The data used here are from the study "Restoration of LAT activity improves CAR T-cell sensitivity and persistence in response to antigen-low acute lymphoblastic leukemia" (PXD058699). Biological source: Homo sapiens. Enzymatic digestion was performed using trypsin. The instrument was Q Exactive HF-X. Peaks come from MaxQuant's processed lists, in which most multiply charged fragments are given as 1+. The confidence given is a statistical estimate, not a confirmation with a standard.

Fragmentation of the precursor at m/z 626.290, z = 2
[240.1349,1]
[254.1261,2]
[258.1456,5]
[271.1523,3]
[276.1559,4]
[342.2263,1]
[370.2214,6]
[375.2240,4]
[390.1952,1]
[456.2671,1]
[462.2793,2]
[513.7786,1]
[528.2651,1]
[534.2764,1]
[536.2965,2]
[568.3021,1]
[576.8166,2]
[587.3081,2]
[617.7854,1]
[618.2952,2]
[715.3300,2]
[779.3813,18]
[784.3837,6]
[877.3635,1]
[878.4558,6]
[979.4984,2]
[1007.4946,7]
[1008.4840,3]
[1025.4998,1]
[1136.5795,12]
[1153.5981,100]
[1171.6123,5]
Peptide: NRVPS[Phospho]AGDVEK (prob. 99%)
Mods: phosphorylation on S5; Formula: C48H83N16O21P; Theoretical neutral mass: 1250.5656 Da; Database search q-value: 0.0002; Measured neutral mass: 1250.565 Da; Residues whose order the peaks leave open: N1-R2, P4-D8, E10-K11
Labelled peaks: {"b2-NH3": 254.1261, "y2-H2O": 258.1456, "b2": 271.1523, "y2": 276.1559, "a3": 342.2263, "b3": 370.2214, "y3": 375.2240, "b8-H3PO4 2+": 390.1952, "b5-H3PO4": 536.2965, "parent-NH3 2+": 617.7854, "b8-H3PO4": 779.3813, "y8-H3PO4": 784.3837, "b8": 877.3635, "b9-H3PO4": 878.4558, "b10-H3PO4": 1007.4946}